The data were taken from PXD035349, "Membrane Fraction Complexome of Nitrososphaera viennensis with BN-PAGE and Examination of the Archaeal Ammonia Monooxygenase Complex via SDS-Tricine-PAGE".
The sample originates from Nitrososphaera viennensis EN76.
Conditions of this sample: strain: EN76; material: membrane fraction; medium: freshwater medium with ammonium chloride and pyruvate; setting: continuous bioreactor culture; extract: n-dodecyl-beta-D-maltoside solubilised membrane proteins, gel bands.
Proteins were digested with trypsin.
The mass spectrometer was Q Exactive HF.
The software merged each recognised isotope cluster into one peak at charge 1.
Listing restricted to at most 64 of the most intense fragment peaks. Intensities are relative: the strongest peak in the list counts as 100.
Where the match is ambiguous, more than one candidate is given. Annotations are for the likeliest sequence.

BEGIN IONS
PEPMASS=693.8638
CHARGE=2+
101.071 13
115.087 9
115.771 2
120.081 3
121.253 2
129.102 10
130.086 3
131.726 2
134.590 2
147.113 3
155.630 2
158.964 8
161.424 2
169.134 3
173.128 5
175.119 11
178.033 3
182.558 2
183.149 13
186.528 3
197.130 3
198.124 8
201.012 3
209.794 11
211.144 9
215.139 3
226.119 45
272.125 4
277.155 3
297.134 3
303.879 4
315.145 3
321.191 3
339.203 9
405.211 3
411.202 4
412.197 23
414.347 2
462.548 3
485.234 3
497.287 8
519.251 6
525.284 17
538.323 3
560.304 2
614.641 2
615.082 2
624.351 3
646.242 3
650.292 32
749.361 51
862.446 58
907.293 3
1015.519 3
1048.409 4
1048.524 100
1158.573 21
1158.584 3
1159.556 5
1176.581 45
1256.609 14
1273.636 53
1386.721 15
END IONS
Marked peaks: y1 +R = 175.119, y3 +TE = 405.211, y4 +N = 519.251, y5 +M = 650.292, y6 +V = 749.361, y7 +L = 862.446, y8 +W = 1048.524, y9 +Q = 1176.581, y10 +P = 1273.636, b2 +IP = 211.144, b3 +Q = 339.203, b4 +W = 525.284, y9-H2O = 1158.573, y9-NH3 = 1159.556, y10-NH3 = 1256.609, b3-H2O = 321.191, a2 = 183.149, a4 = 497.287, precursor = 1386.721, int(PQ-CO) = 198.124, int(PQ) = 226.119, int(QW) = 315.145, int(PQW) = 412.197, int(PQWLV) = 624.351, imm(Q) = 101.071
Candidate sequences:
1. IPQWLVMNTER [secure]
Mods: none
Elemental formula: C62H99N17O17S
Monoisotopic mass: 1385.7126 Da
Mass error: +0.4 ppm
Matched intensity: 81%
Bond coverage: 9 of 10
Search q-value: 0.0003
Neutral mass: 1385.713 Da